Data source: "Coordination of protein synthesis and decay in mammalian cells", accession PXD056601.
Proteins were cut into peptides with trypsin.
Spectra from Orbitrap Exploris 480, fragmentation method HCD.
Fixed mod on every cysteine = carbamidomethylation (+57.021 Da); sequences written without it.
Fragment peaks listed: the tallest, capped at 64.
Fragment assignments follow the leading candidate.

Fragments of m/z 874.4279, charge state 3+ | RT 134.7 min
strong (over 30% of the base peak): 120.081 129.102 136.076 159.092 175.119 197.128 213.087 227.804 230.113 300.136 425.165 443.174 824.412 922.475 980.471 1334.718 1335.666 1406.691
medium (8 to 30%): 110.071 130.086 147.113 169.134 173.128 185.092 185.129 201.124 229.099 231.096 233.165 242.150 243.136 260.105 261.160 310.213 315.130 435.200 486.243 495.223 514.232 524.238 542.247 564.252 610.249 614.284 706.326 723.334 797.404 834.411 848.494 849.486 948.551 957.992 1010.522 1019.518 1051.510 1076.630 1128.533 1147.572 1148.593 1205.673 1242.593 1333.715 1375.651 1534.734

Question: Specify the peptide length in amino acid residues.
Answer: Peptide length = 25 residues.

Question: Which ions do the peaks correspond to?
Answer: 147.113 is y(1), 435.200 is y(4), 564.252 is y(5), 706.326 is y(7), 834.411 is y(8), 1147.572 is y(11), 1335.666 is y(13), 1406.691 is y(14), 1534.734 is y(15), 824.412 is y(16)^2, 922.475 is y(18)^2, 957.992 is y(19)^2, 231.096 is b(2), 129.102 is y(1)-H2O, 130.086 is y(1)-NH3, 213.087 is b(2)-H2O, 443.174 is b(4)-H2O, 542.247 is b(5)-H2O, 260.105 is internal AGM, 310.213 is internal PVI, 120.081 is F immonium

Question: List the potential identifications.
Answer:
1. ETETVFAPVIQAGMEALKAAECAGK, 90%

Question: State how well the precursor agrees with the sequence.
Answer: Theory gives m/z 874.4365; the error is then -9.8 ppm.